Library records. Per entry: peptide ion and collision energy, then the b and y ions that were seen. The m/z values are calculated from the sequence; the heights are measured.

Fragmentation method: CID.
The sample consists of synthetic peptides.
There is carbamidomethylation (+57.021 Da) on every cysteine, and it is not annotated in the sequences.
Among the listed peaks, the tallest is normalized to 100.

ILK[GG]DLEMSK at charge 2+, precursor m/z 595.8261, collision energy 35
227.175 -- 14 (b2), 234.145 -- 8 (y2), 365.185 -- 22 (y3), 469.313 -- 41 (b3), 479.257 -- 4 (b7 2+), 482.742 -- 91 (y7 2+), 494.228 -- 16 (y4), 539.284 -- 100 (y8 2+), 584.340 -- 14 (b4), 607.312 -- 18 (y5)
697.424 -- 10 (b5), 722.339 -- 64 (y6), 826.467 -- 16 (b6), 957.507 -- 14 (b7), 964.477 -- 88 (y7), 1044.539 -- 9 (b8), 1077.561 -- 6 (y8)

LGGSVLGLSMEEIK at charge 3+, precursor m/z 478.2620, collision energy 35
147.113 -- 8 (y1), 171.113 -- 6 (b2), 260.197 -- 9 (y2), 325.165 -- 8 (y5 2+), 368.681 -- 38 (y6 2+), 389.239 -- 9 (y3), 414.235 -- 26 (b5), 425.223 -- 23 (y7 2+), 453.734 -- 38 (y8 2+), 510.276 -- 19 (y9 2+)
518.282 -- 32 (y4), 527.319 -- 21 (b6), 584.340 -- 38 (b7), 603.326 -- 19 (y11 2+), 631.837 -- 4 (y12 2+), 649.323 -- 49 (y5), 660.347 -- 8 (y13 2+), 697.424 -- 13 (b8), 736.355 -- 100 (y6), 784.456 -- 4 (b9)
849.439 -- 4 (y7), 906.460 -- 15 (y8), 1173.582 -- 4 (b12)

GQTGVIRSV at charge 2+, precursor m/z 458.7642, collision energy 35
186.087 -- 36 (b2), 205.118 -- 14 (y2), 287.135 -- 30 (b3), 344.156 -- 5 (b4), 356.709 -- 19 (b7 2+), 361.219 -- 47 (y3), 366.224 -- 9 (y7 2+), 400.225 -- 8 (b8 2+), 430.253 -- 2 (y8 2+), 443.225 -- 34 (b5)
474.303 -- 97 (y4), 556.309 -- 19 (b6), 573.372 -- 16 (y5), 630.393 -- 78 (y6), 712.410 -- 23 (b7), 731.441 -- 100 (y7), 799.442 -- 8 (b8)

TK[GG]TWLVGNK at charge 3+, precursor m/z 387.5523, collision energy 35
147.113 -- 3 (y1), 209.126 -- 30 (y4 2+), 261.156 -- 5 (y2), 265.668 -- 14 (y5 2+), 316.164 -- 12 (b4 2+), 318.177 -- 73 (y3), 344.193 -- 4 (b2), 358.708 -- 63 (y6 2+), 372.706 -- 96 (b5 2+), 409.232 -- 7 (y7 2+)
417.246 -- 100 (y4), 422.240 -- 40 (b6 2+), 445.241 -- 2 (b3), 450.751 -- 3 (b7 2+), 507.772 -- 1 (b8 2+), 530.330 -- 11 (y5), 631.320 -- 12 (b4), 744.404 -- 24 (b5)